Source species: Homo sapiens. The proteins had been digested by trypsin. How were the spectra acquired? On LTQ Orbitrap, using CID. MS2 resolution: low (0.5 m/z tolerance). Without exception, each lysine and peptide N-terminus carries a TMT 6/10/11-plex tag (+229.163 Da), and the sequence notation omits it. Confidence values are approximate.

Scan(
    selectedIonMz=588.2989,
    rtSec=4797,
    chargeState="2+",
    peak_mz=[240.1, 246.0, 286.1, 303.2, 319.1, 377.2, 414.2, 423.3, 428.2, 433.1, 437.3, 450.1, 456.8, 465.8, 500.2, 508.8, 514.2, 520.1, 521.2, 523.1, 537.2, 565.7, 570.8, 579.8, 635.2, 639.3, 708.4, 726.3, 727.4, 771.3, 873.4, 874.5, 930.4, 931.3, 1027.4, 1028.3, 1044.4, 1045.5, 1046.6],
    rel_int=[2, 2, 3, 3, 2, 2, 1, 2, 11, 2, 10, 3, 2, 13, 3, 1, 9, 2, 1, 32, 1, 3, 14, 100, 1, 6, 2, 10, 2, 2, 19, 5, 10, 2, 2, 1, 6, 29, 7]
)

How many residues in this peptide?
A total of 8 residues.

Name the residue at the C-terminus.
That is leucine or isoleucine (L/I).

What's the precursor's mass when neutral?
In daltons, 1174.583, from (m/z − 1.00728) × 2.

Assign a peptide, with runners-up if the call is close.
FFDSFGNL (99%)

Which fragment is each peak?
[(873.4, "b5"), (726.3, "b4"), (930.4, "b6"), (1044.4, "b7"), (639.3, "b3"), (874.5, "b5 M+1"), (286.1, "y3-17"), (303.2, "y3"), (450.1, "y4"), (727.4, "b4 M+1"), (1027.4, "b7-17"), (931.3, "b6 M+1"), (377.2, "b1"), (1028.3, "b7-17 M+1")]

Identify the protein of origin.
Hemoglobin subunit gamma-2 (HBG2, P69892), residues 42 to 49; the same sequence is also encoded elsewhere (other genes: 2).

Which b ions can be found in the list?
b1, b3, b4, b5, b6 and b7.

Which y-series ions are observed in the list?
y3 and y4.

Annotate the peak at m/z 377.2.
m/z 377.2 represents b1, namely the first residue (F), charge 1+.